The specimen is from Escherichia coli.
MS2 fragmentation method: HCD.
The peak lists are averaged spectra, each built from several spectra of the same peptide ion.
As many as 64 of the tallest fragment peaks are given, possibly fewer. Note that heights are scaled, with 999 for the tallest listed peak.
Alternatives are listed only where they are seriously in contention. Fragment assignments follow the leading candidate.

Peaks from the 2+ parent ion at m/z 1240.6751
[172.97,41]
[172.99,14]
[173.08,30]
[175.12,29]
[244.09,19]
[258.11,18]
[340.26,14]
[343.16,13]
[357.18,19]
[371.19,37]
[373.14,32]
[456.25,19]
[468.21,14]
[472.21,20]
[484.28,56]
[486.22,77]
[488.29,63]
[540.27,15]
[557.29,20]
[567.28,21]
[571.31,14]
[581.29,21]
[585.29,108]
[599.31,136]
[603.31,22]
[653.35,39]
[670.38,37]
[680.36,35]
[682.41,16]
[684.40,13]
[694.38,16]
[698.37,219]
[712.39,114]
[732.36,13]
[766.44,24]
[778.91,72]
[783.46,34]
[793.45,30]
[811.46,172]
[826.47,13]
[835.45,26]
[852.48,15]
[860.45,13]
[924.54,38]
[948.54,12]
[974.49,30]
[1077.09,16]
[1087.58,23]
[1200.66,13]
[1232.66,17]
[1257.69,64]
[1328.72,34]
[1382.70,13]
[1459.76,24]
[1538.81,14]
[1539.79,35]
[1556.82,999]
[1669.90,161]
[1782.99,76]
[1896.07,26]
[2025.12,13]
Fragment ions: 175.12: y1 +R | 488.29: y4 +ELA | 603.31: y5 +D | 732.36: y6 +E | 860.45: y7 +K | 974.49: y8 +N | 1087.58: y9 +I | 1200.66: y10 +L | 1257.69: y11 +G | 1328.72: y12 +A | 1459.76: y13 +M | 1556.82: y14 +P | 778.91: y14²⁺ | 1669.90: y15 +I | 835.45: y15²⁺ | 1782.99: y16 +L | 1896.07: y17 +L | 948.54: y17²⁺ | 2025.12: y18 +E | 1077.09: y20²⁺ +GA | 456.25: b5 | 585.29: b6 +E | 698.37: b7 +L | 811.46: b8 +L | 924.54: b9 +I | 1538.81: y14-H2O | 1539.79: y14-NH3 | 567.28: b6-H2O | 680.36: b7-H2O | 793.45: b8-H2O | 557.29: a6 | 670.38: a7 | 783.46: a8 | 244.09: internal DGA | 258.11: internal GAE | 340.26: internal LLI | 343.16: internal VDGA | 371.19: internal GAEL | 373.14: internal DGAE
Rank 1: IVDGAELLIPMAGLINKEDELAR
Estimated confidence: confident, 99%
Formula: C109H186N28O35S
Calculated monoisotopic mass: 2479.3356 Da
Bonds covered: 17 of 22
Order not shown by the fragments: I1-D3, G4-A5, E20-A22